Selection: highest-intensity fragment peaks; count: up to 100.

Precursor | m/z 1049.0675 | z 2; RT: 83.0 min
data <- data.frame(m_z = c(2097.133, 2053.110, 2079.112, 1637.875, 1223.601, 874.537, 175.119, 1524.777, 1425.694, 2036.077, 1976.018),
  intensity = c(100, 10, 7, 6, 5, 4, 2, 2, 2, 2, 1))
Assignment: [iTRAQ4plex]-VSEGTLLNAGDTTVLATIR and a sodium ion in place of a proton (+21.982 Da), position not fixed by the fragments 40%; or something unlisted 60%
Precursor neutral mass: 2096.120 Da
Peak assignments: 175.119 [y1], 874.537 [y8], 1223.601 [b11], 1425.694 [b13], 1524.777 [b14], 2097.133 [precursor]

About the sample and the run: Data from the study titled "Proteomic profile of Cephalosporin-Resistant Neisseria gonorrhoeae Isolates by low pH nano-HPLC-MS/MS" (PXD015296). In terms of species, the sample is from Neisseria gonorrhoeae. The study compares the whole-cell proteomes of three extended-spectrum cephalosporin-resistant Neisseria gonorrhoeae clinical isolates with the susceptible reference strain ATCC 49226 to explore resistance mechanisms. All four strains were labelled with iTRAQ 4plex, mixed, and fractionated by high-pH reversed-phase chromatography before low-pH nano-LC-MS/MS. The sample: material: cells; medium: GC agar; time: 20 h growth; extract: whole-cell lysate, tryptic peptides; itraq channels: reference strain ATCC 49226 (114) and three cephalosporin-resistant clinical isolates (115, 116, 117). Protease used: trypsin. Instrument used: Q Exactive.